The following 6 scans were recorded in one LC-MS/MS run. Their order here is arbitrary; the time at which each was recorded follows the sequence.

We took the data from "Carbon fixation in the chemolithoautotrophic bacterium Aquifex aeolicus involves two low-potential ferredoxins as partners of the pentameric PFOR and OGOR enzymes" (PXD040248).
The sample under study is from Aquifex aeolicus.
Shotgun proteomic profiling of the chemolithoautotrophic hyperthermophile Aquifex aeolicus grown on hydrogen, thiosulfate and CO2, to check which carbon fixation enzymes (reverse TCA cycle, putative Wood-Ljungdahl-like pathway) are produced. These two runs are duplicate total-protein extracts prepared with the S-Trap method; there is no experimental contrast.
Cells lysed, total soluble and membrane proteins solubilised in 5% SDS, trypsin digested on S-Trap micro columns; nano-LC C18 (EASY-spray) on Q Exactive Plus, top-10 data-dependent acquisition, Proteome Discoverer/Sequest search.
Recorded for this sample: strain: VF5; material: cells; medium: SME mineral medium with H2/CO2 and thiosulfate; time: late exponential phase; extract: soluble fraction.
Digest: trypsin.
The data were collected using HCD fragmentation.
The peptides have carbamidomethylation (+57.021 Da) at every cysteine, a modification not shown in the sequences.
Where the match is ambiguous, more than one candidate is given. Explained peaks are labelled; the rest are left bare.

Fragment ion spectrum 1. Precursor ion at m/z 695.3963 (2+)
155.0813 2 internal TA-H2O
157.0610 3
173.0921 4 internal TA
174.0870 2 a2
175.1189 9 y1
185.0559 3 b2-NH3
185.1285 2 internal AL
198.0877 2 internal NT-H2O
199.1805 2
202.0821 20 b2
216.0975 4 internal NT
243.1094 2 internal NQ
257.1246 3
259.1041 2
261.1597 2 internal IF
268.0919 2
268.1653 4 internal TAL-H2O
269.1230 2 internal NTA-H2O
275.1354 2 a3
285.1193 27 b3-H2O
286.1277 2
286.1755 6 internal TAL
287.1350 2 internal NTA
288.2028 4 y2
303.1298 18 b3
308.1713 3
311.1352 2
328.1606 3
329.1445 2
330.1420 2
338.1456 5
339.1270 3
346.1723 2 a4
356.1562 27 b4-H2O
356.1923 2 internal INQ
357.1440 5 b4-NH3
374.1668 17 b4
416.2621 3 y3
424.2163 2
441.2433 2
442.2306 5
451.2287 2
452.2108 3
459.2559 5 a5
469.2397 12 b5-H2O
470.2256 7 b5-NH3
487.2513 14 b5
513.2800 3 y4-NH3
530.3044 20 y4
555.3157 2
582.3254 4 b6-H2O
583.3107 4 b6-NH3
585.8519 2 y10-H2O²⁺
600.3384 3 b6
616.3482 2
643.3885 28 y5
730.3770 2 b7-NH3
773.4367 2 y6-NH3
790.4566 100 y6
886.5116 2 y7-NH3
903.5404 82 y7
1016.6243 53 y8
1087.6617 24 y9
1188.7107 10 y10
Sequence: SNTALIFINQIR
Confidence in the match: confident
Alternatives: none in contention
Recorded at 124.9 min

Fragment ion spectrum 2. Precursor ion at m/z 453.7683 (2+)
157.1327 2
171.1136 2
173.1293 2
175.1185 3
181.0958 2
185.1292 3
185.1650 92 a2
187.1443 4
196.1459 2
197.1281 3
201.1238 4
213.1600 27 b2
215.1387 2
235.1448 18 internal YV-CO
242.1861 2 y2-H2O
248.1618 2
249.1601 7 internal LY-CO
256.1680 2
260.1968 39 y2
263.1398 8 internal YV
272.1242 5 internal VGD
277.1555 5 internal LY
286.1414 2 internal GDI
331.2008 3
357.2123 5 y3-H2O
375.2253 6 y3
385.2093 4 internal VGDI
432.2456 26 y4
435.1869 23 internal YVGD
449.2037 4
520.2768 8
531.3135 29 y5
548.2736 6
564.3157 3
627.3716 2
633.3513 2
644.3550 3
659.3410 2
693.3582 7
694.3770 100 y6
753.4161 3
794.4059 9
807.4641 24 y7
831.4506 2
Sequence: VLYVGDIK
Confidence in the match: confident
Alternatives: none in contention
Recorded at 73.1 min

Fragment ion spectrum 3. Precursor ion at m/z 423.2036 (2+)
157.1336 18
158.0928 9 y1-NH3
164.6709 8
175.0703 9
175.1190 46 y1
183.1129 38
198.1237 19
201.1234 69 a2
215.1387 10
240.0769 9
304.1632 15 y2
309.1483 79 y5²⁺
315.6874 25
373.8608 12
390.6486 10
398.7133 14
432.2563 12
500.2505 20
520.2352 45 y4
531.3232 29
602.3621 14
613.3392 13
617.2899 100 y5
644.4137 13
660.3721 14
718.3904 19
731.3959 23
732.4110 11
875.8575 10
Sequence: EVPSEER
Confidence in the match: probable
Alternatives: none in contention
Recorded at 12.1 min

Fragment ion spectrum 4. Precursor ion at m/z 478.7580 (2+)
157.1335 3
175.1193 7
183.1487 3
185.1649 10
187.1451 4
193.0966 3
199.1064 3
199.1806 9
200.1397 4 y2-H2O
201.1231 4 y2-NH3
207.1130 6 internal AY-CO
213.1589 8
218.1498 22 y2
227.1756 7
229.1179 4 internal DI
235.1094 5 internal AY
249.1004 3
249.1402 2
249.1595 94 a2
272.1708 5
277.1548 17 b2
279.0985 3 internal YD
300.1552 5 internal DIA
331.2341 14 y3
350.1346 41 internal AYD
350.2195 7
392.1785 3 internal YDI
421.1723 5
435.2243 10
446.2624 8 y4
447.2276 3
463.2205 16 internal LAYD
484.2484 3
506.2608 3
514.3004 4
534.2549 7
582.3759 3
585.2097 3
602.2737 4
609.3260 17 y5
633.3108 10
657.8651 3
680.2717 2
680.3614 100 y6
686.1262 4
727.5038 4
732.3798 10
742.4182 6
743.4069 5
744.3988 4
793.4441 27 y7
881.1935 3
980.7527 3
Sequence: YLAYDIAK
Confidence in the match: confident
Alternatives: none in contention
Recorded at 71.1 min

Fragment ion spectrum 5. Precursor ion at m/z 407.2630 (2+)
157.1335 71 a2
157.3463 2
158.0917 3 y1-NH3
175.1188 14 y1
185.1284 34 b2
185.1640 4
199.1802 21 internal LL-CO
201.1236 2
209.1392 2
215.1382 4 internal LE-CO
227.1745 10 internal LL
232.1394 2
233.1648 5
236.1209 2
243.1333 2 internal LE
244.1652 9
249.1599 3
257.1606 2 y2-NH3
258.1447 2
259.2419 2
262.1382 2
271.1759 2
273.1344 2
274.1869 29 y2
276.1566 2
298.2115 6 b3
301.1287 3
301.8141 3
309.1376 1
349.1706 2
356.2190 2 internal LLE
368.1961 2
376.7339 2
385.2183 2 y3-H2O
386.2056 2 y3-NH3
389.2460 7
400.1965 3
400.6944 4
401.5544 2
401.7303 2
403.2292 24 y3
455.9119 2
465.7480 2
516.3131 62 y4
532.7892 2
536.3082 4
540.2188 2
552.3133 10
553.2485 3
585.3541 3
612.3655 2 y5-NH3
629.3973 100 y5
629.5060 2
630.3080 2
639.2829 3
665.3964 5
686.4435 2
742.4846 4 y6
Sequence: ALLLEVR
Confidence in the match: confident
Alternatives: none in contention
Recorded at 80.4 min

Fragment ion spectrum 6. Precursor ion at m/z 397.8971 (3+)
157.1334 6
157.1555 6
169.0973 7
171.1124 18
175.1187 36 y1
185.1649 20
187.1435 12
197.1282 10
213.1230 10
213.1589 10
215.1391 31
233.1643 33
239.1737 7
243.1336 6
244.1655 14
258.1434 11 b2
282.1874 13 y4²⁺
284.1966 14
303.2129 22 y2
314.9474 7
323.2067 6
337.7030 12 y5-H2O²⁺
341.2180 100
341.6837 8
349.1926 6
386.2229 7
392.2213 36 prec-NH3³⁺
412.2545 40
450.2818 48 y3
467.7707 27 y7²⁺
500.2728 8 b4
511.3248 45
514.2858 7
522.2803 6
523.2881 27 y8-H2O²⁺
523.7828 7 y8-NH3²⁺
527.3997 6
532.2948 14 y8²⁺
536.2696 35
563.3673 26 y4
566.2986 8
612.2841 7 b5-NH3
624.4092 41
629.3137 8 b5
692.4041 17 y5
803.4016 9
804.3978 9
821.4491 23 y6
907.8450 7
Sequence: KELEELFKR
Confidence in the match: confident
Alternatives: none in contention
Another precursor seems to contribute: GLIVAPPK/2 at m/z 397.76, with b2 171.1124, y2 244.1655, b3 284.1966, y3 341.2180, y4 412.2545, y5 511.3248, y6 624.4092
Recorded at 59.0 min